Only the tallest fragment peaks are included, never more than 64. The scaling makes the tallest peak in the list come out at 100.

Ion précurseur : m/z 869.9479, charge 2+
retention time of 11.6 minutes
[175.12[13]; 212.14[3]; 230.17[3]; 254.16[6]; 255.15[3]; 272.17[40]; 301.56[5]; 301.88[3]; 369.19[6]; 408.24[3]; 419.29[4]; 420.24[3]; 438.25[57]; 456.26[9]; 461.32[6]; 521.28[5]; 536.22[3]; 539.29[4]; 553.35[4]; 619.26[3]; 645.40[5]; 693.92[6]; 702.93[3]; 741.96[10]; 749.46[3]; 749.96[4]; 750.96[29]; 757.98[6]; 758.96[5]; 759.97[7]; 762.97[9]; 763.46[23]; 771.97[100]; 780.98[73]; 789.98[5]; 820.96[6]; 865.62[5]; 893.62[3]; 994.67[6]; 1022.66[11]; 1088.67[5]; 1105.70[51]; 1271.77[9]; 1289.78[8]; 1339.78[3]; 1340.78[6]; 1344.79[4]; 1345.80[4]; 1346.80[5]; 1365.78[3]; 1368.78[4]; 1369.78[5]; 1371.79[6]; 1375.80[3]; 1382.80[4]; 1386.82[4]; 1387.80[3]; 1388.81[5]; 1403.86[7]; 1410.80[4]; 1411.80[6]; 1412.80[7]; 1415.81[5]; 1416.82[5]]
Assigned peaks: y4-H3PO4 438.25 | b4-H3PO4 1105.70 | y2 272.17 | y1 175.12 | b3 1022.66 | y2-H2O 254.16 | b1 461.32 | a3 994.67 | parent-H3PO4^2 820.96 | a2 865.62 | b4-H3PO4^2 553.35 | y2-NH3 255.15 | b2 893.62 | y5-H3PO4 619.26 | y4 536.22
Sequence: (tmtpro)-RK(tmtpro)ET(ph)PS(ph)PR
Probability correct: 99%
PTMs: a TMTpro tag on the N-terminus, a TMTpro tag on K2, phosphorylation on T4 and phosphorylation on S6
Formula: C56[13C]14H123N17[15N]4O25P2
Calculated monoisotopic mass: 1737.8825 Da
Error: -0.7 ppm
Protein match: Serine/arginine repetitive matrix protein 2 (Srrm2, Q8BTI8)
Residues: 2686-2693
Taxon: Mus musculus

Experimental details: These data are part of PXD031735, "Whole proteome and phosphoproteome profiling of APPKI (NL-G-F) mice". The origin of the sample is Mus musculus. Recorded for this sample: material: brain. Peptides were produced with trypsin as the protease. How were the spectra acquired? On Q Exactive HF, using HCD.